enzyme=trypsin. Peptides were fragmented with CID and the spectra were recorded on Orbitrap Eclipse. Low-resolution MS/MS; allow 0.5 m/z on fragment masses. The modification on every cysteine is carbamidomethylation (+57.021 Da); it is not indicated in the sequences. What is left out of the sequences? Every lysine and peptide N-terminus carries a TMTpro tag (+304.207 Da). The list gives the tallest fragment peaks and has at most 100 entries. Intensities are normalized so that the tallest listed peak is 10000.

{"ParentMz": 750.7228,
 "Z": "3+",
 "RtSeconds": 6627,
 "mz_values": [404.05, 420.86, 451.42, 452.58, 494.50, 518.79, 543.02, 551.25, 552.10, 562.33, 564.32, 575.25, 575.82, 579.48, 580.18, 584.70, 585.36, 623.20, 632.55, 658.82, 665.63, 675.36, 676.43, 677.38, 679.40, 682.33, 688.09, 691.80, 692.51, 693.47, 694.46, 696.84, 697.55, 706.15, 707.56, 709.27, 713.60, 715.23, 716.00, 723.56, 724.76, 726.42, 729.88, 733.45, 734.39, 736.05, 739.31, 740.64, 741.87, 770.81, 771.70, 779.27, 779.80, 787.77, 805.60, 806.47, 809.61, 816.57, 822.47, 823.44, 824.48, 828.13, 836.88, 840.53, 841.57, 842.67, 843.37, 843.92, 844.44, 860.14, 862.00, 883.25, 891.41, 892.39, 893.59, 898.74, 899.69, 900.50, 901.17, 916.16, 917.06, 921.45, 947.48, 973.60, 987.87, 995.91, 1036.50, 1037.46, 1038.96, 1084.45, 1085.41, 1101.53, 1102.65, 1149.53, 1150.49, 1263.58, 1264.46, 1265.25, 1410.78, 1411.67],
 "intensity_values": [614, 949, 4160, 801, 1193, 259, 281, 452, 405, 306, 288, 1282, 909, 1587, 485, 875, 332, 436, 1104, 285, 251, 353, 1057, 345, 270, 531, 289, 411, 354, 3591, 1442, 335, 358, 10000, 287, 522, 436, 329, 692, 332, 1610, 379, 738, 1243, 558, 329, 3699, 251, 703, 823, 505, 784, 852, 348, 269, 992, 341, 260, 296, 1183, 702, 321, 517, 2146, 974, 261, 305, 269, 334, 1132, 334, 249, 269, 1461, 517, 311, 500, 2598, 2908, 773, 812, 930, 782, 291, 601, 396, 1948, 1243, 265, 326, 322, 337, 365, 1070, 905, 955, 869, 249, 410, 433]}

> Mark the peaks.
451.42 y1
579.48 y2
693.47 y3
840.53 y4
420.86 y4^2
494.50 y5^2
1101.53 y6
806.47 b5
921.45 b6
1036.50 b7
1149.53 b8
575.25 b8^2
1263.58 b9
632.55 b9^2
1410.78 b10
706.15 b10^2
900.50 b13^2
823.44 y4-NH3
779.80 y10^2 or b11^2
452.58 y1+i
694.46 y3+i
824.48 y4-NH3+i
841.57 y4+i
1037.46 b7+i
1150.49 b8+i
1264.46 b9+i
1411.67 b10+i

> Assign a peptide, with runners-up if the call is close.
ASDDLDDLNFFNQK (firm, 99%)

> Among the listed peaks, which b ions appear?
b5, b6, b7, b8, b9, b10 and b13.

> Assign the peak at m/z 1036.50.
m/z 1036.50, ion b7, the first 7 residues (ASDDLDD), charge 1+.